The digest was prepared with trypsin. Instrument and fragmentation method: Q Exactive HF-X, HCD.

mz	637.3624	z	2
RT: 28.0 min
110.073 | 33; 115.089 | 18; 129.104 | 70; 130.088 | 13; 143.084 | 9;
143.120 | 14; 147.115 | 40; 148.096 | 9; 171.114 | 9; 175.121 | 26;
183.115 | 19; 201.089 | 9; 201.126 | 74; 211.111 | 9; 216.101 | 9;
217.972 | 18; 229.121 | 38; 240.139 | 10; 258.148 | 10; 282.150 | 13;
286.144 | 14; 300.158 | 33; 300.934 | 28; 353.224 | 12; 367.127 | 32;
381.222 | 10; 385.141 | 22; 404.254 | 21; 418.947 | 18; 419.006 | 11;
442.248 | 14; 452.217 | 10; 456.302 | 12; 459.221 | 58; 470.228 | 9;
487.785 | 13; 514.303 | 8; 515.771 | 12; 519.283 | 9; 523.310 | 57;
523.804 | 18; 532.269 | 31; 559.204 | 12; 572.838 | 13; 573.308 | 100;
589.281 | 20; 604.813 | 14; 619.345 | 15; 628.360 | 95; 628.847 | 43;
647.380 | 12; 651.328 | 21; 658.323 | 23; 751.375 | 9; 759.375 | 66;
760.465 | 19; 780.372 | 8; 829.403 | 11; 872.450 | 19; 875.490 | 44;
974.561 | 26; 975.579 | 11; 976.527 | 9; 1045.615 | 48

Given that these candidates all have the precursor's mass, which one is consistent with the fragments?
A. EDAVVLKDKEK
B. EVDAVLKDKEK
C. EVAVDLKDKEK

C: EVAVDLKDKEK.

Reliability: 0.99
Fragment annotation:
129.104,y1-H2O
130.088,y1-NH3
147.115,y1
201.126,a2
211.111,b2-H2O
229.121,b2
258.148,y2-H2O
282.150,b3-H2O
286.144,int. AVD
300.158,b3
381.222,b4-H2O
404.254,y3
487.785,y8 2+
514.303,y9-H2O 2+
519.283,y4
572.838,y10 2+
628.360,precursor-H2O 2+
628.847,precursor-NH3 2+
647.380,y5
760.465,y6
875.490,y7
974.561,y8